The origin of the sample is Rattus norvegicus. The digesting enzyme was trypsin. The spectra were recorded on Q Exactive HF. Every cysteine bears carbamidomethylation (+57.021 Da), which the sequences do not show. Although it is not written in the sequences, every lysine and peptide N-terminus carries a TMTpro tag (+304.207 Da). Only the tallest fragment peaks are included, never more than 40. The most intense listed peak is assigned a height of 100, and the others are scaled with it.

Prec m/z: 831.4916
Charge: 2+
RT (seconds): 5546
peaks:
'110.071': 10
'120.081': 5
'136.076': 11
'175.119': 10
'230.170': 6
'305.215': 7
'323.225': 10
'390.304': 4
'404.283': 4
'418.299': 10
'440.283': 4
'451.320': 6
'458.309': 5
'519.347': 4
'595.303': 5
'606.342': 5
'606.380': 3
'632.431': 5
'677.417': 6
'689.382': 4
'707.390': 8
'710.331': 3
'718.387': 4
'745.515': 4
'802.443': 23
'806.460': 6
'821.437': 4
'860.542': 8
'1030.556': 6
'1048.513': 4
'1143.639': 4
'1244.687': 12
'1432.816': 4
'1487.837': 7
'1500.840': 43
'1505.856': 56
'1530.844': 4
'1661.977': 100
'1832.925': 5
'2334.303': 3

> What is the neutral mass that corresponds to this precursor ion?
1660.969 Da, calculated as (m/z − 1.00728) × 2.

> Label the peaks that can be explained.
1661.977: precursor | 802.443: y_7 | 1244.687: y_11 | 418.299: b_1 | 175.119: y_1 | 860.542: b_5 | 305.215: cleaved tag | 1030.556: y_9 | 458.309: y_4 | 632.431: b_3 | 519.347: b_2 | 745.515: b_4 | 1143.639: y_10 | 390.304: a_1

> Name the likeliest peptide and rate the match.
LTILDQSEAVIR, 0.99

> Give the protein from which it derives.
TNF receptor-associated factor 6 (Traf6, B5DF45), residues 440 to 451.